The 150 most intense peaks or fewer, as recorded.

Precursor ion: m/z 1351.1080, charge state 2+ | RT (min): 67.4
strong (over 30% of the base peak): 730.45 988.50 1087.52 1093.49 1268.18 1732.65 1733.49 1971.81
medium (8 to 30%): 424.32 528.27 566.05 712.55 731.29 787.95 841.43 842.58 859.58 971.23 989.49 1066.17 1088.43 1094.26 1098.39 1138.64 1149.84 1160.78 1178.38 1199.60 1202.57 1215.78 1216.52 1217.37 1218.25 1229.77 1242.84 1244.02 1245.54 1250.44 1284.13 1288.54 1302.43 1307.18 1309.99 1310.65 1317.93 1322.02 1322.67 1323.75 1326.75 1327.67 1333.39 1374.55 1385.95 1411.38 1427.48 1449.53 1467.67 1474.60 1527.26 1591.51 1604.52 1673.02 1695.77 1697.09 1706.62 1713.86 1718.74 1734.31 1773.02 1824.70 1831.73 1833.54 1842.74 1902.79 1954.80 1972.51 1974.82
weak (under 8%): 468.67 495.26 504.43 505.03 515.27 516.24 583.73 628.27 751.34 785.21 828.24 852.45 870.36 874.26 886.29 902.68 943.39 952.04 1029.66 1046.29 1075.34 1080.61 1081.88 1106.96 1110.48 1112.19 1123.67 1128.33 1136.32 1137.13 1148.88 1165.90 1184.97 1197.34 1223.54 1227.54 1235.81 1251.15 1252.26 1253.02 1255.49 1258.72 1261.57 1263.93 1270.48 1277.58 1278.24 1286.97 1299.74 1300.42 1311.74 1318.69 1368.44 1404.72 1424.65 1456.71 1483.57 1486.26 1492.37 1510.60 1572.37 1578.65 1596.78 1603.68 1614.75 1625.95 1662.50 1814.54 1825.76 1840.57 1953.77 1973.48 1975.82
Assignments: y4 504.43; y6 +PE 730.45; y7 +E 859.58; y8 +E 988.50; y9 +V 1087.52; y10 +E 1216.52; y12 +EE 1474.60; y13 +E 1603.68; y14 +E 1732.65; y15 +V 1831.73; y16 +A 1902.79; y16(2+) 952.04; y19(2+) +PDA 1093.49; y20(2+) +S 1137.13; y22(2+) +DL 1251.15; b9 870.36; b11 +VE 1098.39; b12 +E 1227.54; b15 +EEE 1614.75; b16 +V 1713.86; b17 +E 1842.74; b18 +E 1971.81; y7-H2O 841.43; y11-H2O 1327.67; y12-H2O 1456.71; b9-H2O 852.45; b11-H2O 1080.61; b14-H2O 1467.67; b15-H2O 1596.78; b16-H2O 1695.77; b17-H2O 1824.70; b18-H2O 1953.77; y10-NH3 or a12 1199.60; y6 isotope 731.29; y7-H2O isotope 842.58; y8 isotope 989.49; y9 isotope 1088.43; y14 isotope 1733.49; b17-H2O isotope 1825.76
Candidates:
  SLDLSPDAAVEEEEEVEEPEVEEK, firm, 99%
Calculated mass: 2700.2025 Da
Mass error: -0.4 ppm
Backbone bonds with an ion: 14 of 23
Order not shown by the fragments: S1-L2, D3-L4, P6-A8, P19-E20, V21-K24

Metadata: The peptides result from digestion with trypsin. Method used for fragmentation: CID. Fragment masses are of low resolution, good to about 0.5 m/z.